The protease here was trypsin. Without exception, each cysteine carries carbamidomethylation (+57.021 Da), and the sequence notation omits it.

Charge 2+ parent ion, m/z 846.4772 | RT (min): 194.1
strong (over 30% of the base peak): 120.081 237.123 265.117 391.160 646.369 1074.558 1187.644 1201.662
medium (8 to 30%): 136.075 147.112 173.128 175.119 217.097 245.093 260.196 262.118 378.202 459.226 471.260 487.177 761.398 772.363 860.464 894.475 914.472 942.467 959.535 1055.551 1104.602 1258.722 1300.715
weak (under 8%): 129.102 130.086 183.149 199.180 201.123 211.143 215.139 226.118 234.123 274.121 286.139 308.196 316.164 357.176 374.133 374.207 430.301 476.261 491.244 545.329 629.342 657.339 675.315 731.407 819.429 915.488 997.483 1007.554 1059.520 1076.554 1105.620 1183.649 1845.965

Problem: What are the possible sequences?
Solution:
  TYILPPLYWDGLLK [99%]

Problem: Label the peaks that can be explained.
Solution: 129.102 -> y1-H2O | 130.086 -> y1-NH3 | 136.075 -> immonium Y | 147.112 -> y1 | 237.123 -> a2 | 260.196 -> y2 | 265.117 -> b2 | 286.139 -> internal-DGL | 308.196 -> internal-LPP | 374.207 -> internal-PLY | 378.202 -> b3 | 430.301 -> y4 | 471.260 -> internal-PPLY | 545.329 -> y5 | 657.339 -> internal-PPLYW | 675.315 -> internal-PLYWD | 731.407 -> y6 | 772.363 -> internal-PPLYWD | 894.475 -> y7 | 1007.554 -> y8 | 1104.602 -> y9 | 1183.649 -> y10-H2O | 1201.662 -> y10
Apparently also in the isolation window: FNEILDVVDGIMVAR, 2+, precursor 845.94. Ions: 175.119 -> y1 | 262.118 -> b2 | 391.160 -> b3 | 476.261 -> y4 | 646.369 -> y6 | 761.398 -> y7 | 860.464 -> y8 | 959.535 -> y9 | 1074.558 -> y10 | 1187.644 -> y11